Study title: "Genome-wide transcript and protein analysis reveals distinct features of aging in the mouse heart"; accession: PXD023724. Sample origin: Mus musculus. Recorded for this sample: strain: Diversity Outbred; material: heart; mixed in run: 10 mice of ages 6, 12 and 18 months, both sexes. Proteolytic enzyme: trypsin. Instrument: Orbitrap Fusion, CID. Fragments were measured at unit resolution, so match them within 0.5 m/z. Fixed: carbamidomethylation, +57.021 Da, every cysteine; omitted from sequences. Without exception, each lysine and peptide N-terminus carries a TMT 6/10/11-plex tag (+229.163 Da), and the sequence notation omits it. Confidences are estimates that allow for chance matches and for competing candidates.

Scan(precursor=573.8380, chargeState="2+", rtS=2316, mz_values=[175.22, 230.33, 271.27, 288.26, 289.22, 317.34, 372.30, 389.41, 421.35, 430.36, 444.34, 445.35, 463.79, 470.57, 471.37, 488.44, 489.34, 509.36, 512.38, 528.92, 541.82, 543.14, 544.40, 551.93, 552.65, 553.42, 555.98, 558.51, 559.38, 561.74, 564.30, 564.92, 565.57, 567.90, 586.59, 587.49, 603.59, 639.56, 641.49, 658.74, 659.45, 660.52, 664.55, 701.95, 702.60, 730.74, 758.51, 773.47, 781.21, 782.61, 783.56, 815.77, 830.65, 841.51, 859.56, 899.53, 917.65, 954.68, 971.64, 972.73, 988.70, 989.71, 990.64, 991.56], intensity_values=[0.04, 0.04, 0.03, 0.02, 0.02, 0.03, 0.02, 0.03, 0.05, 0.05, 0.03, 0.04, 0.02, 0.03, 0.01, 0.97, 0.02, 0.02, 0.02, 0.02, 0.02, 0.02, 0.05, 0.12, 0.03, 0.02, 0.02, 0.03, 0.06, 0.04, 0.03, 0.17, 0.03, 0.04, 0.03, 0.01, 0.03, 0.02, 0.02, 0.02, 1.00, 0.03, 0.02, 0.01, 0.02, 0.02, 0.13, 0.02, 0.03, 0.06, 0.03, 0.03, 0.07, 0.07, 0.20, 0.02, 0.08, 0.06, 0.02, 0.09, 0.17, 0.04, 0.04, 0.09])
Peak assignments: y1 at 175.22, y2 at 288.26, y3 at 389.41, y4 at 488.44, y6 at 702.60, y7 at 830.65, b1 at 317.34, b2 at 445.35, b3 at 544.40, b4 at 659.45, b5 at 758.51, b6 at 859.56, b7 at 972.73, y2-NH3 at 271.27, b4-H2O at 641.49, b6-H2O at 841.51, b7-H2O at 954.68, p-H2O(2+) at 564.92, y4 M+1 at 489.34, b4 M+1 at 660.52
Putative IDs: {"SQVDVTLR": 0.99}
Mass error: +0.6 ppm
Observed mass: 1145.661 Da